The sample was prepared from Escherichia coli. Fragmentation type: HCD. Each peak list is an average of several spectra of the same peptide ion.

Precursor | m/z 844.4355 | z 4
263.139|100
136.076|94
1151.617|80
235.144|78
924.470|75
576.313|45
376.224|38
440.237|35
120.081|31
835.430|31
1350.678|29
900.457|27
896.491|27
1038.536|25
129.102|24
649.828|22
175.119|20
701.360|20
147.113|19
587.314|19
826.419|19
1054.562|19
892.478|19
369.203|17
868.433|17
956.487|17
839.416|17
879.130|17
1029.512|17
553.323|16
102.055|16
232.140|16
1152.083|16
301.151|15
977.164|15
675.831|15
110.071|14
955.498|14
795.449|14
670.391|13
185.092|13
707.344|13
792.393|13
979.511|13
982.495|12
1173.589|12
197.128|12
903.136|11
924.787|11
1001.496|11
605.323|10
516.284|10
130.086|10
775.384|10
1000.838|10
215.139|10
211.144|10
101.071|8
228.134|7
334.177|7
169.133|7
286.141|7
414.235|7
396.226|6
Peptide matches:
1. VYLASAAPEIRFPNVYGIDM(+15.99)PSATELIAHGR 99%
Calculated mass: 3373.7129 Da
Matched intensity: 59%
Protein match: Amidophosphoribosyltransferase (purF, P0AG16)
Location: 391-421
Residues whose order the peaks leave open: V1-Y2, A4-A6, P8-Y16, G17-I18, S22-A23, E25-L26
Peak labels:
263.139|100 <b2>
136.076|94 <imm. Y>
1151.617|80 <y11>
235.144|78 <a2>
924.470|75 <n/a>
576.313|45 <y11++>
376.224|38 <b3>
440.237|35 <y4>
120.081|31 <imm. F>
835.430|31 <n/a>
1350.678|29 <n/a>
900.457|27 <y24+++>
896.491|27 <y8>
1038.536|25 <n/a>
129.102|24 <n/a>
649.828|22 <y12++>
175.119|20 <y1>
701.360|20 <n/a>
147.113|19 <n/a>
587.314|19 <b6-H2O>
826.419|19 <n/a>
1054.562|19 <y10>
892.478|19 <n/a>
369.203|17 <y3>
868.433|17 <n/a>
956.487|17 <n/a>
839.416|17 <n/a>
879.130|17 <n/a>
1029.512|17 <n/a>
553.323|16 <y5>
102.055|16 <imm. E>
232.140|16 <y2>
1152.083|16 <b21-H2O++>
301.151|15 <internal ASAA>
977.164|15 <n/a>
675.831|15 <n/a>
110.071|14 <imm. H>
955.498|14 <n/a>
795.449|14 <y7>
670.391|13 <n/a>
185.092|13 <internal PS>
707.344|13 <y13++>
792.393|13 <y15++>
979.511|13 <n/a>
982.495|12 <n/a>
1173.589|12 <n/a>
197.128|12 <n/a>
903.136|11 <n/a>
924.787|11 <n/a>
1001.496|11 <n/a>
605.323|10 <b6>
516.284|10 <b5-H2O>
130.086|10 <n/a>
775.384|10 <n/a>
1000.838|10 <n/a>
215.139|10 <n/a>
211.144|10 <n/a>
101.071|8 <n/a>
228.134|7 <n/a>
334.177|7 <internal YGI>
169.133|7 <n/a>
286.141|7 <internal GID>
414.235|7 <n/a>
396.226|6 <n/a>